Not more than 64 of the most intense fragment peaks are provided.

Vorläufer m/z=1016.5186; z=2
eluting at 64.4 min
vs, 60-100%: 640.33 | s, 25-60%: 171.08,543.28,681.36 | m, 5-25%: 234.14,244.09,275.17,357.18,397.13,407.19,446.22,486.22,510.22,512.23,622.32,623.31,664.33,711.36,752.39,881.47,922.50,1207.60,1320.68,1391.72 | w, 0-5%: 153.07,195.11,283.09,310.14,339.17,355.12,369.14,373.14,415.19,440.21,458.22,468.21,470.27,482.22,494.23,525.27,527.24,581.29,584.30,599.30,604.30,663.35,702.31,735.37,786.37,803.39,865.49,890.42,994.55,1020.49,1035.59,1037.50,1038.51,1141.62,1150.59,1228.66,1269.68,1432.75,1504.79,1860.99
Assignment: (+42.01)-EENIIYSFLGLAPPPDSK (confidence 99%)
Modified residues: acetylation on the N-terminus
Cleavages seen: 11 of 17
From protein: SH3 domain-binding glutamic acid-rich protein (SH3BGR, P55822)
Protein positions: 150-167
Species: Homo sapiens
Order taken from the database: E2-I5, G10-L11, P15-D16, S17-K18
Peak assignments: y2 +SK (234.14), y4 +PD (446.22), y5 +P (543.28), y6 +P (640.33), y7 +A (711.36), y9 +GL (881.47), y10 +L (994.55), y11 +F (1141.62), y12 +S (1228.66), y13 +Y (1391.72), y17 (1860.99), y5-H2O (525.27), y6-H2O (622.32), b2-H2O (283.09), b3-H2O (397.13), b4-H2O (510.22), b5-H2O (623.31), b6-H2O (786.37), int. PP (195.11), int. EN (244.09), int. PPD (310.14), int. ENI-H2O (339.17), int. ENI (357.18), int. PPPD (407.19), int. PPPDS (494.23)

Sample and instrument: The analysed material came from Homo sapiens. Enzyme used for proteolysis: trypsin. The peptide ions were fragmented by HCD.